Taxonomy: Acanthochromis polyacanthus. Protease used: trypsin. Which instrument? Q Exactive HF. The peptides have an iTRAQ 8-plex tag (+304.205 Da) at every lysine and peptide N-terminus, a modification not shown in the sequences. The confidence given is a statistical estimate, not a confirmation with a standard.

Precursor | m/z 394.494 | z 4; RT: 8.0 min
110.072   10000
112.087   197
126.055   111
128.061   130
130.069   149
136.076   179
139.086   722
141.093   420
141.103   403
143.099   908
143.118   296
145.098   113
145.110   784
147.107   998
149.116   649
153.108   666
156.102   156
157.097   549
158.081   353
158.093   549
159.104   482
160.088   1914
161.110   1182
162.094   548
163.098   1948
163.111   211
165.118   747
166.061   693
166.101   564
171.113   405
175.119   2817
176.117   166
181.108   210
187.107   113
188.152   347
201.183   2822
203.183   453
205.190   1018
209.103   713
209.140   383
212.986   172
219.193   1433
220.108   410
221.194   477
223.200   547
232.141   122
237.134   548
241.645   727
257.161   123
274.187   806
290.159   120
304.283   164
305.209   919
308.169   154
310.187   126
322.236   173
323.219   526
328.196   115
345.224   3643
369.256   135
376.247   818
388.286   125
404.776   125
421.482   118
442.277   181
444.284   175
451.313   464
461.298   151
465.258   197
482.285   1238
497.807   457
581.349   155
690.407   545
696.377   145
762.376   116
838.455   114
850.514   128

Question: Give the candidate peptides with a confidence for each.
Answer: KAADVHAVR
Confidence in the match: 99%
Other contenders: nothing close

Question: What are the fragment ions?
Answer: 175.119 (y1); 274.187 (y2); 345.224 (y3); 482.285 (y4); 241.645 (y4^2); 581.349 (y5); 696.377 (y6); 838.455 (y8); 369.256 (b1^2); 404.776 (b2^2); 497.807 (b4^2); 158.093 (y1-NH3); 257.161 (y2-NH3); 328.196 (y3-NH3); 465.258 (y4-NH3); 143.118 (AV-CO internal); 171.113 (AV internal); 181.108 (HA-CO internal); 209.103 (HA internal); 209.140 (VH-CO internal); 237.134 (VH internal); 308.169 (VHA internal); 110.072 (Imm-H); 112.087 (Imm-R-NH3); 305.209 (intact tag)

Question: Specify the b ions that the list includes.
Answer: b1, b2 and b4.